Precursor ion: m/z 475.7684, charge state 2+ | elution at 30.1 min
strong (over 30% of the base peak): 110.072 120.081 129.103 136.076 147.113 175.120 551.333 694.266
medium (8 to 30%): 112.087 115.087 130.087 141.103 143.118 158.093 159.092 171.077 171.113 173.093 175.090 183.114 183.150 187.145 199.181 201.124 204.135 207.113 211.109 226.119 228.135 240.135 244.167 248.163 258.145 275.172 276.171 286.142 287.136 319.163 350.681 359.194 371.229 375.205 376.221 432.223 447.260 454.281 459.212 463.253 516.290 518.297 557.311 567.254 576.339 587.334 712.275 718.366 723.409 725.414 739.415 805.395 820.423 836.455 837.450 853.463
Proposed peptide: INFLSTQK
Probability: 0.98
Elemental formula: C43H71N11O13
Precursor mass error: -1.1 ppm
Backbone bonds with an ion: 7 of 7
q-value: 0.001
Neutral mass: 949.522 Da
Order taken from the database: none
Assigned peaks: imm F at 120.081 | y1-H2O at 129.103 | y1-NH3 at 130.087 | y1 at 147.113 | b2-NH3 at 211.109 | b2 at 228.135 | y2-NH3 at 258.145 | y2 at 275.172 | y3-NH3 at 359.194 | b3 at 375.205 | y3 at 376.221 | y4 at 463.253 | b5-H2O at 557.311 | y5 at 576.339 | y6 at 723.409 | y7-NH3 at 820.423 | y7 at 837.450

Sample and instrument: Proteolysis was carried out with trypsin. Acquired with HCD fragmentation.